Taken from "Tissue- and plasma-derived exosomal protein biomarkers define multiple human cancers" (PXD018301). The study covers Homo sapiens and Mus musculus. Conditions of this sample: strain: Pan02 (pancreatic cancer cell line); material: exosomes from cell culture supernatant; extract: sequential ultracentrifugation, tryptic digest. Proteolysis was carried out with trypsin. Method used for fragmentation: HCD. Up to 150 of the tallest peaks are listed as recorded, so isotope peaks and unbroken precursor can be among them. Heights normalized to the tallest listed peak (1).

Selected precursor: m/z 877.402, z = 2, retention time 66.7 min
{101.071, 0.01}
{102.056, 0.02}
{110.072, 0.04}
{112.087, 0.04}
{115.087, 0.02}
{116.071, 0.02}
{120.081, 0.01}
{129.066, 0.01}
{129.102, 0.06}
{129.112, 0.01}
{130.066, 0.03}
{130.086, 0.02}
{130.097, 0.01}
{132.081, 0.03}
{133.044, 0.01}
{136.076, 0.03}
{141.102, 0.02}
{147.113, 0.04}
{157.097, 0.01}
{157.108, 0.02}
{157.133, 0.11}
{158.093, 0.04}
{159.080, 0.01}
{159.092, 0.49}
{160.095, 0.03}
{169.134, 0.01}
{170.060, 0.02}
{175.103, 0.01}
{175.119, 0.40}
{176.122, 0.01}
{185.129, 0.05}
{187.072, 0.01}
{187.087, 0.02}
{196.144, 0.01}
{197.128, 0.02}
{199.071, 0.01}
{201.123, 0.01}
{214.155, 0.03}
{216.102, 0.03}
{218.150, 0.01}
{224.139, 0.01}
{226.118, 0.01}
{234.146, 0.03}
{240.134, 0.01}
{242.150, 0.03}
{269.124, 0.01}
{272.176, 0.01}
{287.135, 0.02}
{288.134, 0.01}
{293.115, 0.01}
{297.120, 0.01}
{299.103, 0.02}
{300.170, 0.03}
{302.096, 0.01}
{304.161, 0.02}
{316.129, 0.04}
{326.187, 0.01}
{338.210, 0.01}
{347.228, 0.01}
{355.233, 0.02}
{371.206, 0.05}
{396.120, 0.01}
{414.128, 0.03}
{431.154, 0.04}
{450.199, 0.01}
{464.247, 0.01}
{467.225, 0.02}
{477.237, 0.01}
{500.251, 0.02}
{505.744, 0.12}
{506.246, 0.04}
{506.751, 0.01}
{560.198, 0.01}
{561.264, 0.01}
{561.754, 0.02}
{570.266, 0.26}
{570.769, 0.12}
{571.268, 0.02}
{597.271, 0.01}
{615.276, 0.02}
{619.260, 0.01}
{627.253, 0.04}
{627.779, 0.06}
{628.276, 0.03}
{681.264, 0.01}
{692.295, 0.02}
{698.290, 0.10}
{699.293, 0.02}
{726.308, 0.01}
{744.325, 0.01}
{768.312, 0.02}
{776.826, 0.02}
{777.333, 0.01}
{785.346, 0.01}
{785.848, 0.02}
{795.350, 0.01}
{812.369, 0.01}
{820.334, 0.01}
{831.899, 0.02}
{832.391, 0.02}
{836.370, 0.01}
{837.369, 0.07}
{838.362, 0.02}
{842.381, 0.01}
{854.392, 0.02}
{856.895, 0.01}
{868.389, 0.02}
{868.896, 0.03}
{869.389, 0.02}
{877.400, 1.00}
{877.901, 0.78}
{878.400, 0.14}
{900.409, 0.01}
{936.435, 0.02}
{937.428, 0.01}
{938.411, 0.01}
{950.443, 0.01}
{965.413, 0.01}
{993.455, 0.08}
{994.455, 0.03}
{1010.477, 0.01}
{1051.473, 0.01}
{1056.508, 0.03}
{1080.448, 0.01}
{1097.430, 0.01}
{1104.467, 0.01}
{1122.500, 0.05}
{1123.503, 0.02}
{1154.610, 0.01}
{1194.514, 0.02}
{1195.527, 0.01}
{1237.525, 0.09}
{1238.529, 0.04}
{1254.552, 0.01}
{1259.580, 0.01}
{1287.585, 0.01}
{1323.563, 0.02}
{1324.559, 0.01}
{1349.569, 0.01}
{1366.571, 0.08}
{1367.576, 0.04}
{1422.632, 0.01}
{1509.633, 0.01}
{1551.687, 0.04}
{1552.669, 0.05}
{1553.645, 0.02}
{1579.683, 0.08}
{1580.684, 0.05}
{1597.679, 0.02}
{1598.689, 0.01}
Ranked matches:
  ALWEDEGVRAC[+57.0215]YER (confidence 99%)
Mods: carbamidomethylation on C11; Theoretical neutral mass: 1752.7890 Da; Cleavages seen: 12 of 13
Peak annotations: imm(E) 102.06 | imm(R-NH3) 112.09 | internal-GV-CO 129.10 | imm(R) 129.11 | imm(C(cam)) 133.04 | imm(Y) 136.08 | internal-GV 157.10 | y1-H2O 157.11 | a2 157.13 | y1-NH3 158.09 | imm(W) 159.09 | imm(W) iso1 160.10 | y1 175.12 | y1 iso1 176.12 | b2 185.13 | internal-EG 187.07 | internal-LW-CO 272.18 | y2-NH3 287.14 | internal-WE-CO 288.13 | internal-YE 293.12 | internal-LW 300.17 | internal-DEG 302.10 | y2 304.16 | internal-WE 316.13 | b3 371.21 | internal-WED 431.15 | y3-NH3 450.20 | y3 467.23 | y7++ 477.24 | b4 500.25 | y8++ 505.74 | y8++ iso1 506.25 | y8++ iso2 506.75 | internal-WEDE 560.20 | y9-H2O++ 561.26 | y9-NH3++ 561.75 | y9++ 570.27 | y9++ iso1 570.77 | y9++ iso2 571.27 | b5-H2O 597.27 | b5 615.28 | y10-NH3++ 619.26 | y4 627.25 | y10++ 627.78 | y10++ iso1 628.28 | y5-NH3 681.26 | y11++ 692.30 | y5 698.29 | y5 iso1 699.29 | b6-H2O 726.31 | b6 744.33 | y12-NH3++ 776.83 | y12-NH3++ iso1 777.33 | y12++ 785.35 | y12++ iso1 785.85 | y6-NH3 837.37 | y6 854.39 | precursor-H2O++ 868.39 | precursor-NH3++ 868.90 | precursor++ 877.40 | precursor++ iso1 877.90 | precursor++ iso2 878.40 | b8 900.41 | y7-NH3 936.44 | y8-NH3 993.46 | y8-NH3 iso1 994.46 | y8 1010.48 | b9 1056.51 | y9-NH3 1122.50 | y9-NH3 iso1 1123.50 | y10-NH3 1237.53 | y10-NH3 iso1 1238.53 | y10 1254.55 | a11 1259.58 | b11 1287.59 | y11-NH3 1366.57 | y11-NH3 iso1 1367.58 | a13 1551.69 | b13 1579.68 | b13 iso1 1580.68